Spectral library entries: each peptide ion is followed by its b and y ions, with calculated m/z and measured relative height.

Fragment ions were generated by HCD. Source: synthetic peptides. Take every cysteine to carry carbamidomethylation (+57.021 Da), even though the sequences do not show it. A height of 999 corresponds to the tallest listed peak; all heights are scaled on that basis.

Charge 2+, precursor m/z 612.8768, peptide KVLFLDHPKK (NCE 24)
228.171 285 b2
341.255 285 b3
372.261 428 y3
499.295 285 y8(2+)
509.319 999 y4
539.824 714 b9(2+)
548.829 571 y9(2+)
624.346 143 y5
716.434 856 b6
737.430 285 y6
853.493 428 b7
884.499 428 y7
997.583 856 y8
1096.651 285 y9

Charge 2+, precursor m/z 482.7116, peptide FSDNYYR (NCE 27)
175.119 80 y1
235.108 210 b2
338.182 130 y2
350.135 20 b3
409.177 20 y6(2+)
464.178 10 b4
501.246 130 y3
615.289 310 y4
627.241 10 b5
730.315 799 y5
817.348 999 y6

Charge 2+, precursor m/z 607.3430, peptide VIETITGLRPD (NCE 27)
213.160 559 b2
231.098 270 y2
329.680 10 y6(2+)
342.202 160 b3
386.222 10 y7(2+)
387.199 150 y3
443.250 210 b4
500.283 70 y4
501.267 30 y9(2+)
556.334 50 b5
557.304 430 y5
557.809 20 y10(2+)
657.382 30 b6
658.352 999 y6
771.436 320 y7
872.484 430 y8
983.588 190 b9
1001.526 779 y9
1114.610 30 y10

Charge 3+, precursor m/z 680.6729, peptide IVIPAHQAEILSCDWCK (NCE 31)
147.113 80 y1
213.160 999 b2
307.143 290 y2
326.244 70 b3
384.644 20 y5(2+)
428.160 20 y6(2+)
480.269 30 b9(2+)
493.223 220 y3
608.250 120 y4
631.393 10 b6
759.451 30 b7
768.280 150 y5
773.842 260 y12(2+)
809.361 50 y13(2+)
830.488 20 b8
855.312 500 y6
857.887 490 y14(2+)
914.429 350 y15(2+)
959.531 190 b9
963.964 20 y16(2+)
968.396 250 y7
1072.615 90 b10
1081.480 110 y8
1185.699 10 b11
1210.523 100 y9
1281.560 180 y10
1409.619 100 y11
1546.678 20 y12
1617.715 20 y13

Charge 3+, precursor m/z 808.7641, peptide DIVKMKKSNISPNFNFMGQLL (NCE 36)
132.102 353 y1
229.118 767 b2
245.186 999 y2
328.187 202 b3
522.797 50 b9(2+)
579.339 91 b10(2+)
587.322 232 b5
622.855 192 b11(2+)
715.417 81 b6
728.403 404 b13(2+)
801.937 313 b14(2+)
843.512 50 b7
858.959 868 b15(2+)
932.493 535 b16(2+)
998.013 131 b17(2+)
1026.524 202 b18(2+)
1044.587 71 b9
1090.553 161 b19(2+)
1157.671 91 b10
1244.703 131 b11

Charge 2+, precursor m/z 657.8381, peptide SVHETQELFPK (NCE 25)
147.113 20 y1
187.108 20 b2
244.166 330 y2
324.167 170 b3
391.234 100 y3
453.209 80 b4
504.318 30 y4
554.257 40 b5
564.788 999 y9(2+)
614.322 30 y10(2+)
633.361 20 y5
761.419 40 y6
811.358 70 b7
862.467 130 y7
924.442 130 b8
991.509 190 y8
1071.510 200 b9
1128.568 60 y9

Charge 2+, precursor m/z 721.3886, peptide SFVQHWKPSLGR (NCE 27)
175.119 150 y1
232.140 60 y2
235.108 270 b2
334.176 180 b3
462.235 70 b4
490.775 350 y8(2+)
529.309 999 y5
554.804 270 y9(2+)
599.294 480 b5
604.338 390 y10(2+)
657.404 659 y6
677.873 130 y11(2+)
785.373 430 b6
843.484 749 y7
913.468 310 b7
980.542 579 y8
1108.601 230 y9

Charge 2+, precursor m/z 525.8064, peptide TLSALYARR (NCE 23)
175.119 909 y1
215.139 460 b2
302.171 160 b3
373.208 130 b4
375.224 190 y6(2+)
418.741 609 y7(2+)
475.283 170 y8(2+)
565.320 360 y4
678.405 180 y5
749.442 170 y6
836.474 500 y7
876.494 999 b8

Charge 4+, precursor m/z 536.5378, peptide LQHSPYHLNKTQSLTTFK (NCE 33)
147.113 722 y1
242.150 661 b2
294.181 492 y2
379.209 323 b3
395.229 307 y3
432.212 230 b7(2+)
466.241 184 b4
473.265 230 y12(3+)
488.754 46 b8(2+)
496.277 599 y4
512.264 61 b13(3+)
527.301 154 y9(2+)
545.775 108 b9(2+)
559.970 108 y14(3+)
563.294 46 b5
583.641 46 b15(3+)
584.322 323 y10(2+)
588.981 384 y15(3+)
609.361 230 y5
617.323 46 b16(3+)
634.667 999 y16(3+)
640.864 353 y11(2+)
660.346 108 b11(2+)
666.346 123 b17(3+)
677.353 77 y17(3+)
696.393 599 y6
709.394 446 y12(2+)
726.357 138 b6
790.925 92 y13(2+)
824.451 323 y7
839.452 630 y14(2+)
863.416 46 b7
874.958 77 b15(2+)
882.968 246 y15(2+)
925.499 492 y8
1053.594 123 y9
1167.637 169 y10
1280.721 77 y11

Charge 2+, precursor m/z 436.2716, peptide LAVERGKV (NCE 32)
118.086 40 y1
185.128 340 b2
246.181 10 y2
284.197 10 b3
294.677 20 y5(2+)
303.203 20 y3
344.211 150 y6(2+)
377.732 20 b7(2+)
379.730 200 y7(2+)
459.304 80 y4
569.341 20 b5
588.346 410 y5
626.362 10 b6
687.415 999 y6
754.457 70 b7
758.452 889 y7

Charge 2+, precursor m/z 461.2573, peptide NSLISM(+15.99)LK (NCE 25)
147.113 40 y1
202.082 360 b2
260.197 30 y2
304.178 20 y5(2+)
315.166 320 b3
360.720 40 y6(2+)
404.236 20 y7(2+)
407.232 50 y3
428.250 30 b4
494.264 619 y4
607.348 999 y5
720.432 529 y6
807.464 100 y7

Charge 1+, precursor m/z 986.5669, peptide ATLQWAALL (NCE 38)
173.092 999 b2
245.186 182 y2
286.176 424 b3
414.235 666 b4
600.314 726 b5
671.351 545 b6
742.388 272 b7